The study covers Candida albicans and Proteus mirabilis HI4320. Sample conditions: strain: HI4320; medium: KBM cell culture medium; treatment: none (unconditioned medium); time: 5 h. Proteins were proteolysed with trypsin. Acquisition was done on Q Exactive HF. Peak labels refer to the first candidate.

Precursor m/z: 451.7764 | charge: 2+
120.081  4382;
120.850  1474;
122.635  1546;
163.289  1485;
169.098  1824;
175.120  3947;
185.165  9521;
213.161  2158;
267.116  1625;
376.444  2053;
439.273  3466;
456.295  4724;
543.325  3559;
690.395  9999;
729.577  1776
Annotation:
690.395 → y(6)
185.165 → a(2)
456.295 → y(4)
120.081 → immonium F
175.120 → y(1)
543.325 → y(5)
439.273 → y(4)-NH3
213.161 → b(2)
169.098 → internal-PA
Top hit: VIFSPALR (confidence 0.99)
Modified residues: none | Molecular formula: C43H71N11O10 | Error: -0.3 ppm | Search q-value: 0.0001 | Protein: Deoxyguanosinetriphosphate triphosphohydrolase (PMI3501, B4F2R6) | Residues: 35-42 | Protein's organism: Proteus mirabilis